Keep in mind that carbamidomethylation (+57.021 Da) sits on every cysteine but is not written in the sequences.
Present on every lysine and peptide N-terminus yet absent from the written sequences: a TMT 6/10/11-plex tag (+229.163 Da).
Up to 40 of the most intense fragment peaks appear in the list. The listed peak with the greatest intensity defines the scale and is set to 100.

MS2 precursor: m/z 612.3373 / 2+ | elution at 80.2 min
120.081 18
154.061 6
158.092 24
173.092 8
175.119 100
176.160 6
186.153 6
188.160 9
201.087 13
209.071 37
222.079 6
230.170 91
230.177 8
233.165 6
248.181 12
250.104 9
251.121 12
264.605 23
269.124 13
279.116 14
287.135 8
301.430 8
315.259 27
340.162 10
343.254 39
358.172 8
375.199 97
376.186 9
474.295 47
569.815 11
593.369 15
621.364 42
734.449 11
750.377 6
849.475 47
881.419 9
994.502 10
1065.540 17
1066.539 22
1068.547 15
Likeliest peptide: LMFLDAER
Reliability: confident
Other contenders: none found
Mods: only the fixed ones
Chemical formula: C52[13C]4H91N12[15N]O15S
Theoretical neutral mass: 1222.6583 Da
Bond coverage: 6 of 7
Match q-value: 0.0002
From protein: Mechanosensitive cation channel TMEM63B (Tmem63b, Q3TWI9)
Protein's organism: Mus musculus
Neutral mass: 1222.660 Da
Residues whose order the peaks leave open: A6-E7
Ions assigned:
175.12	y1 +R
375.20	y3 +AE
750.38	y6 +FLD
881.42	y7 +M
343.25	b1 +L
474.30	b2 +M
621.36	b3 +F
734.45	b4 +L
849.48	b5 +D
158.09	y1-NH3
287.14	y2-NH3
358.17	y3-NH3
315.26	a1
593.37	a3
173.09	int AE-CO
201.09	int AE
251.12	int MF-CO
279.12	int MF
376.19	int FLD
120.08	immonium F
230.17	intact tag

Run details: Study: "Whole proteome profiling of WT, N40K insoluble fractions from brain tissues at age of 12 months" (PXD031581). Sample source (organism): Mus musculus. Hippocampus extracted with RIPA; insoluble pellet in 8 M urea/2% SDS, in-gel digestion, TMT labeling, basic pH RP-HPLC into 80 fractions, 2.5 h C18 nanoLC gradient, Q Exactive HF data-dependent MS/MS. The sample: run type: fraction series; material: hippocampus; time: 12 months of age; extract: RIPA-insoluble fraction (8 M urea, 2% SDS); tmt mix: wild type and N40K transgenic; fraction: 25. Peptides were produced with trypsin as the protease. Mass spectrometer: Q Exactive HF. Fragmentation method: HCD.